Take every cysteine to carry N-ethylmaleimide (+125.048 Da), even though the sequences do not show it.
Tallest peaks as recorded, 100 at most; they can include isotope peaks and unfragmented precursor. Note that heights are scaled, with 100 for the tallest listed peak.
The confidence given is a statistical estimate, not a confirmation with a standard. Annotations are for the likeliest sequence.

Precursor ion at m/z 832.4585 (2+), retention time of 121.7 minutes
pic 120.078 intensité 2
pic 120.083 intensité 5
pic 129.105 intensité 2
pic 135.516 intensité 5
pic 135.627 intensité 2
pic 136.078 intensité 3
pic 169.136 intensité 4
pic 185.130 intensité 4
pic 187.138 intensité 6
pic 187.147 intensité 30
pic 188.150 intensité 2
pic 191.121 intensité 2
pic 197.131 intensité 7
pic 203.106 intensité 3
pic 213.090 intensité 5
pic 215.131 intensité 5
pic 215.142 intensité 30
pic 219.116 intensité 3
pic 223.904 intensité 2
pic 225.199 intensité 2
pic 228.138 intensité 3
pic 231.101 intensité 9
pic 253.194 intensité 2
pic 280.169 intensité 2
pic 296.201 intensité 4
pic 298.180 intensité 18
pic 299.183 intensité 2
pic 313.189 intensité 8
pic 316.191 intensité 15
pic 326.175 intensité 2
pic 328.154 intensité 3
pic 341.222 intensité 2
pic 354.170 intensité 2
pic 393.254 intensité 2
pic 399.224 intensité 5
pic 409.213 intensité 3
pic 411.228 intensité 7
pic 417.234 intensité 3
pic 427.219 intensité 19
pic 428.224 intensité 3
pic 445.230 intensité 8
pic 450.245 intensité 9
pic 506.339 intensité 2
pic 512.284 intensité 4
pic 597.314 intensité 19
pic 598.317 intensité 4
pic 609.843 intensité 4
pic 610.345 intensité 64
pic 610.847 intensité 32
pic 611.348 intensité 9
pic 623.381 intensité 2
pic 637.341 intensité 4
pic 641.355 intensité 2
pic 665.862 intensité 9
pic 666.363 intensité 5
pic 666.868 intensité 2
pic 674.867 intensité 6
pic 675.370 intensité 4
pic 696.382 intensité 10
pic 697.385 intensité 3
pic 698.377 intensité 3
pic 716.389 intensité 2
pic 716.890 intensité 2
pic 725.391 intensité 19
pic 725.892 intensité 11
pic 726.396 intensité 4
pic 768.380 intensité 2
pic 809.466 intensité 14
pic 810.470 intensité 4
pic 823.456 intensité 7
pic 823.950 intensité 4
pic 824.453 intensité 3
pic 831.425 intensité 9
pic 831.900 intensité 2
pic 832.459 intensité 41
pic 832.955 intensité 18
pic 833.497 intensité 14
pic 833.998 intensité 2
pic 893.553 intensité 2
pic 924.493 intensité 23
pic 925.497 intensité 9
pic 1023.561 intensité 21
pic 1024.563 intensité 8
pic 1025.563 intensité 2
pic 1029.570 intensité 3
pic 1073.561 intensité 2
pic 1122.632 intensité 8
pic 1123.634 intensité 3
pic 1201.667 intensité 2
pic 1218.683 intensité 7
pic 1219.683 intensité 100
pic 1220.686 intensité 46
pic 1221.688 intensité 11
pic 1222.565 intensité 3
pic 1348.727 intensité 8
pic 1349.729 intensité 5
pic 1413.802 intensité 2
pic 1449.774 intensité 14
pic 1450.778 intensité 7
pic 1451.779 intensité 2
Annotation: 185.130 (y1), 313.189 (y2), 450.245 (y3), 597.314 (y4), 696.382 (y5), 809.466 (y6), 924.493 (y7), 1023.561 (y8), 512.284 (y8^2), 1122.632 (y9), 1219.683 (y10), 610.345 (y10^2), 1348.727 (y11), 674.867 (y11^2), 1449.774 (y12), 725.391 (y12^2), 215.142 (b2), 316.191 (b3), 445.230 (b4), 641.355 (b6), 1201.667 (y10-H2O), 665.862 (y11-H2O^2), 716.389 (y12-H2O^2), 197.131 (b2-H2O), 298.180 (b3-H2O), 427.219 (b4-H2O), 187.147 (a2), 417.234 (a4), 823.456 (precursor-H2O^2), 832.459 (precursor^2), 623.381 (internal-PVVDLV), 120.083 (F immonium), 188.150 (a2 isotope), 299.183 (b3-H2O isotope), 428.224 (b4-H2O isotope), 598.317 (y4 isotope), 610.847 (y10^2 isotope), 611.348 (y10^2 2nd isotope), 666.363 (y11-H2O^2 isotope), 666.868 (y11-H2O^2 2nd isotope), 675.370 (y11^2 isotope), 697.385 (y5 isotope), 716.890 (y12-H2O^2 isotope), 725.892 (y12^2 isotope), 726.396 (y12^2 2nd isotope), 810.470 (y6 isotope), 823.950 (precursor-H2O^2 isotope), 824.453 (precursor-H2O^2 2nd isotope), 832.955 (precursor^2 isotope), 925.497 (y7 isotope), 1024.563 (y8 isotope), 1025.563 (y8 2nd isotope), 1123.634 (y9 isotope), 1220.686 (y10 isotope), 1221.688 (y10 2nd isotope), 1349.729 (y11 isotope), 1450.778 (y12 isotope), 1451.779 (y12 2nd isotope)
Assignment: TLTEPVVDLVFHQR[+10.0083] - 99%
PTMs: a heavy SILAC label on R14
Chemical formula: C69[13C]6H120N16[15N]4O22
Calculated mass: 1662.8969 Da
Precursor error: +3.3 ppm
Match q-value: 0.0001
Protein match: Coronin (coro, A0A0B4KEJ7)
Precursor neutral mass: 1662.902 Da

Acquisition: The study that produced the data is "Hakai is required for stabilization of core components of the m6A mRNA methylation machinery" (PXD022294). The sample was taken from Drosophila melanogaster. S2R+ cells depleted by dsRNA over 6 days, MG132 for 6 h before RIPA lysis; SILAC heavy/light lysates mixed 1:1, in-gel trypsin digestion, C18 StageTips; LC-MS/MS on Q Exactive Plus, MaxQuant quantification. Sample conditions: strain: S2R+; material: cells; silac mix: Hakai knockdown (heavy) vs lacZ control knockdown (light), forward. The peptides come from proteins digested with trypsin. The spectra come from Q Exactive Plus, and fragmentation was by HCD.